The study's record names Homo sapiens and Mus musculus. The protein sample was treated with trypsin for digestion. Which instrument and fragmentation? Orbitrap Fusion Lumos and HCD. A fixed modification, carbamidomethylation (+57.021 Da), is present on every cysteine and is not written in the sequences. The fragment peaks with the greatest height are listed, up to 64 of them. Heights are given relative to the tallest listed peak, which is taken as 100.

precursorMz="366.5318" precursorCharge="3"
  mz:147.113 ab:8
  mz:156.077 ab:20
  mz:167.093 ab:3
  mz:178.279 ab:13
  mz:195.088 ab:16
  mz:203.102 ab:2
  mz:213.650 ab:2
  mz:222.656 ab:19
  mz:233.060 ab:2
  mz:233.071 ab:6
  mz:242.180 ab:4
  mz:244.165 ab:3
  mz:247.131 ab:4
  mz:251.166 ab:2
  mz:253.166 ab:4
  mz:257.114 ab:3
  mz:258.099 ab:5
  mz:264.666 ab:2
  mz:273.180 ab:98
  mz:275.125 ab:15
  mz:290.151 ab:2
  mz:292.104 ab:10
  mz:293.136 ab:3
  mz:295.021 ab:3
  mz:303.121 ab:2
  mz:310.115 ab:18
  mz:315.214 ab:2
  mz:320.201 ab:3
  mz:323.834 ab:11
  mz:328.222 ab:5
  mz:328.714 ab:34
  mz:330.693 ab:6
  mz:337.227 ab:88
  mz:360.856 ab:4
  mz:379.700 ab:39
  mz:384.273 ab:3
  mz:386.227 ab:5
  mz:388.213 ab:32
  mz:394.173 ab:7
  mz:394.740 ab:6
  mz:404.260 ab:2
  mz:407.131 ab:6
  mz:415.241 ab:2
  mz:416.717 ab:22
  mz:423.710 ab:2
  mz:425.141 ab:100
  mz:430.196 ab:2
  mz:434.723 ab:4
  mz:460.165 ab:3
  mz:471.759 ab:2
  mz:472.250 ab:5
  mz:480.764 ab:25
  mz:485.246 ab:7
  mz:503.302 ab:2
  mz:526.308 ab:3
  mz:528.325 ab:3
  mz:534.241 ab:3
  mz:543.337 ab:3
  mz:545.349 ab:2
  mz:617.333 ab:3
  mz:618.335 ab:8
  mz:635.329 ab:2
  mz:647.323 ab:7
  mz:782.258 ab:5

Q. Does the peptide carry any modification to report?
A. No reportable modification.

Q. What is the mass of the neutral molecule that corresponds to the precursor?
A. The neutral mass is 1096.574 Da, from (m/z − 1.00728) × 3.

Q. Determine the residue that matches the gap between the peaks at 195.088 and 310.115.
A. Here the gap is 115.027, a match for aspartate (D) with its residue mass of 115.027.

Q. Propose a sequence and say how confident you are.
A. HGDDLRRTK
Posterior probability: 0.99
Lower-ranked matches: nothing close

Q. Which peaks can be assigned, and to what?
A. 425.141: b4, 337.227: y5²⁺, 328.714: y5-NH3²⁺, 480.764: y8²⁺, 416.717: b7-H2O²⁺, 310.115: b3, 195.088: b2, 292.104: b3-H2O, 147.113: y1, 394.740: y6²⁺, 407.131: b4-H2O, 472.250: y8-NH3²⁺, 386.227: y6-NH3²⁺, 328.222: y5-H2O²⁺, 360.856: prec-NH3³⁺, 167.093: a2, 543.337: y4-NH3, 471.759: y8-H2O²⁺, 404.260: y3

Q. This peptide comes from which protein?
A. Keratin, type II cytoskeletal 8 (KRT8, P05787, Homo sapiens), residues 296 to 304 (not unique: other genes encoding it, 1).